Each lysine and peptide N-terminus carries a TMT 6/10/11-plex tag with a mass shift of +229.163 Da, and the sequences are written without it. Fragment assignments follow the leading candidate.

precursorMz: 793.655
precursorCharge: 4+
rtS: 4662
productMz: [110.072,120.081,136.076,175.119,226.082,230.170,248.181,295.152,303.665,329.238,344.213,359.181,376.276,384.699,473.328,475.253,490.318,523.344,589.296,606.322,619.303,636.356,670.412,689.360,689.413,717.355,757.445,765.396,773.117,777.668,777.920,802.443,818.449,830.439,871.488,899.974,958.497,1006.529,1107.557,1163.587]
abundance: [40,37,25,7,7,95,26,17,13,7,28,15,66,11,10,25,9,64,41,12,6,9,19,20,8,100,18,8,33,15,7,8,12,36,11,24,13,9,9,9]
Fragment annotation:
376.276  y1
523.344  y2
670.412  y3
757.445  y4
871.488  y5
1163.587  y7
818.449  y9++
899.974  y10++
1006.529  y12++
1107.557  y14++
344.213  b1
475.253  b2
589.296  b3
717.355  b4
830.439  b5
958.497  b6
689.360  a4
802.443  a5
636.356  internal-YKD
765.396  internal-YKDE
120.081  immonium F
136.076  immonium Y
230.170  tag ion
Interpretation: NMNQIQSDNVYKDEYNSFFK
Confidence: 99%
Mods: only the fixed ones; Molecular formula: C133[13C]12H218N31[15N]3O43S; Monoisotopic mass: 3170.5951 Da; Share of listed intensity explained: 74%; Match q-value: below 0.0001; Species: Equus caballus; Observed mass: 3170.591 Da; Residues whose order the peaks leave open: S7-D8, N9-V10, K12-D13, E14-Y15

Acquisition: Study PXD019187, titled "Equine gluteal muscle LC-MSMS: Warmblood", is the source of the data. Sample origin: Equus caballus. Experimental condition: strain: Warmblood; material: gluteus medius muscle; mixed groups: myofibrillar myopathy and control horses in one TMT10 set; extract: RIPA buffer protein extract, tryptic peptides. The proteins were cleaved with trypsin. Mass spectrometer: Q Exactive HF.